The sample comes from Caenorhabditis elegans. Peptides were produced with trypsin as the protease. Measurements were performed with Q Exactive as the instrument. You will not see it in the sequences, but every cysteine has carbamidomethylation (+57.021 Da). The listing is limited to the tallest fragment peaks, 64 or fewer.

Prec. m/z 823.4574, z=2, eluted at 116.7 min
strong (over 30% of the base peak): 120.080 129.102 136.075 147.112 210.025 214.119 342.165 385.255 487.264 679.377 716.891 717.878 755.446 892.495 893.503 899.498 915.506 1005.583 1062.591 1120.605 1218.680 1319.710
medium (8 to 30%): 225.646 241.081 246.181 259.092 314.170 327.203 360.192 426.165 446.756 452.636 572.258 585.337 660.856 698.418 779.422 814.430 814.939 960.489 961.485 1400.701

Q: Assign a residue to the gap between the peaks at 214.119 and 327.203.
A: A gap of 113.084 fits leucine or isoleucine (L/I), residue mass 113.084.

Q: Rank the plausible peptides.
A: VNLTGVFHVSQAFVK (confident)

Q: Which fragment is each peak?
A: 214.119: b2, 129.102: y1-H2O, 915.506: y8, 679.377: y6, 147.112: y1, 120.080: imm(F), 1319.710: y12, 814.939: prec-NH3++, 246.181: y2, 327.203: b3